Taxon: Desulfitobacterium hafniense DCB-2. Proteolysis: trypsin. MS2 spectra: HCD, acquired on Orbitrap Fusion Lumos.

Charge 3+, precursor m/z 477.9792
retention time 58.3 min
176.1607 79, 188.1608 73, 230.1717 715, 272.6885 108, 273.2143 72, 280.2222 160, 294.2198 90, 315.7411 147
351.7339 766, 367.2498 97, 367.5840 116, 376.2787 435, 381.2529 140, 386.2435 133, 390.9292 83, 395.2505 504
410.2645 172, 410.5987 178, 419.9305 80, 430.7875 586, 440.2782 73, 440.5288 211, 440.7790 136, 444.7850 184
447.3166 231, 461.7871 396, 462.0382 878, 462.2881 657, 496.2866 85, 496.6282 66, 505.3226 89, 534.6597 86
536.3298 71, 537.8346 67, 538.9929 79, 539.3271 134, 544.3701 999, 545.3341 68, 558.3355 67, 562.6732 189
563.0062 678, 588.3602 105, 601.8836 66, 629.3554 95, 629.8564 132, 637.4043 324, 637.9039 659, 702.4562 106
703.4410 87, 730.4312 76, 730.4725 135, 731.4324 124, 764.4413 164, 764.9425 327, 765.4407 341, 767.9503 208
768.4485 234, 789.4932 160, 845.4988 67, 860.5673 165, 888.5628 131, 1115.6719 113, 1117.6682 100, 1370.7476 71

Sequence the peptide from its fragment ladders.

Precursor neutral mass is 1430.916 Da (m/z 477.9792, charge state 3+).

y ions: C-terminus first, starting mass water plus a proton (19.018):
y1 376.2787: +357.2609 = K(+229.16)
y2 447.3166: +71.0379 = A
y3 544.3701: +97.0535 = P
y5 730.4725: +186.1024 = perhaps S + V (order unknown)
y6 845.4988: +115.0263 = D
The whole peptide (MH+) lies 586.42 above the last y ion, matching K(+229.16) with the terminal +229.16

Start at 1.007 (a proton) and follow the b series from the N-terminus:
b2 702.4562: +701.4489 = perhaps D + K(+229.16), after taking off the terminal +229.16 (order unknown)
b3 789.4932: +87.0370 = S
b4 888.5628: +99.0696 = V
MH+ minus water minus the last b ion: 525.35 = a gap, left open

Answer: the peptide is (+229.16)-K(+229.16)DSVPAK(+229.16), with calculated mass 1430.907 Da.

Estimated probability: 99%
Assignments: y3+ (544.3701); b2++ (351.7339); tag ion (230.1717); b3++ (395.2505); y1+ (376.2787); y2+ (447.3166); b4++ (444.7850); a4+ (860.5673); b3+ (789.4932); y5+ (730.4725); b3-H2O++ (386.2435); b4+ (888.5628); y3++ (272.6885); b2+ (702.4562); b1++ (294.2198); y6+ (845.4988)